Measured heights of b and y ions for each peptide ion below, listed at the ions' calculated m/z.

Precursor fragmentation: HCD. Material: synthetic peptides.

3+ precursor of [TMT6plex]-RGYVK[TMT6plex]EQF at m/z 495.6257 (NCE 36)
(166.086,7056) <y1>
(193.639,2058) <b1^2>
(222.150,2353) <b2^2>
(294.145,1470) <y2>
(303.682,882) <b3^2>
(353.216,882) <b4^2>
(386.271,3234) <b1>
(440.260,1176) <y5^2>
(531.845,4411) <b5^2>
(596.366,9999) <b6^2>
(606.356,882) <b3>
(660.395,3234) <b7^2>
(705.424,1764) <b4>
(780.445,3528) <y4>
(879.514,1176) <y5>

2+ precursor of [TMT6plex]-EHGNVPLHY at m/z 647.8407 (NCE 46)
(182.081,100) <y1>
(319.140,2800) <y2>
(334.172,5800) <b4^2>
(359.213,3899) <b1>
(383.706,500) <b5^2>
(432.224,200) <y3>
(496.272,2700) <b2>
(529.277,200) <y4>
(553.293,3000) <b3>
(667.336,9999) <b4>
(766.405,2199) <b5>
(863.457,600) <b6>
(976.541,100) <b7>

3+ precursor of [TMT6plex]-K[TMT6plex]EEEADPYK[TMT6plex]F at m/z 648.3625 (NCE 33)
(294.218,100) <b1^2>
(358.739,400) <b2^2>
(392.234,400) <y4^2>
(423.260,700) <b3^2>
(487.782,1100) <b4^2>
(523.300,400) <b5^2>
(523.344,500) <y2>
(580.814,9999) <b6^2>
(629.340,400) <b7^2>
(686.407,500) <y3>
(710.872,200) <b8^2>
(783.460,4499) <y4>
(898.487,200) <y5>
(969.524,200) <y6>
(974.556,100) <b4>
(1045.593,100) <b5>
(1160.620,600) <b6>

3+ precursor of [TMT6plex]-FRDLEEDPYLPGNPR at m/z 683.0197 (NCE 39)
(175.119,500) <y1>
(267.173,300) <b2^2>
(270.648,800) <y5^2>
(272.172,1100) <y2>
(324.687,2199) <b3^2>
(377.239,200) <b1>
(381.229,200) <b4^2>
(386.215,200) <y3>
(443.236,700) <y4>
(445.750,1100) <b5^2>
(510.272,1600) <b6^2>
(533.340,100) <b2>
(540.289,5898) <y5>
(567.785,9999) <b7^2>
(616.311,1800) <b8^2>
(648.367,200) <b3>
(653.373,1300) <y6>
(697.843,900) <b9^2>
(754.385,300) <b10^2>
(816.436,700) <y7>
(890.493,200) <b5>
(913.489,4199) <y8>
(1019.536,200) <b6>
(1134.563,1000) <b7>
(1394.679,100) <b9>

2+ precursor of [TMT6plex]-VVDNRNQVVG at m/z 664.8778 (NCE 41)
(175.108,300) <y2>
(329.239,3200) <b1>
(407.243,1000) <b5^2>
(428.307,2300) <b2>
(464.264,900) <b6^2>
(528.293,1999) <b7^2>
(543.334,6298) <b3>
(577.828,700) <b8^2>
(657.377,1899) <b4>
(672.379,600) <y6>
(786.422,9999) <y7>
(813.478,200) <b5>
(901.449,1000) <y8>
(927.521,600) <b6>
(1000.517,1999) <y9>
(1055.579,200) <b7>

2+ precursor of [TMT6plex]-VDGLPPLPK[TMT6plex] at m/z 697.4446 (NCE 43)
(329.239,1100) <b1>
(376.276,1000) <y1>
(390.763,500) <y5^2>
(444.266,3401) <b2>
(473.328,9999) <y2>
(501.287,5297) <b3>
(614.371,4099) <b4>
(683.465,1400) <y4>
(711.424,600) <b5>
(780.518,3401) <y5>
(808.477,100) <b6>
(921.561,200) <b7>
(950.624,100) <y7>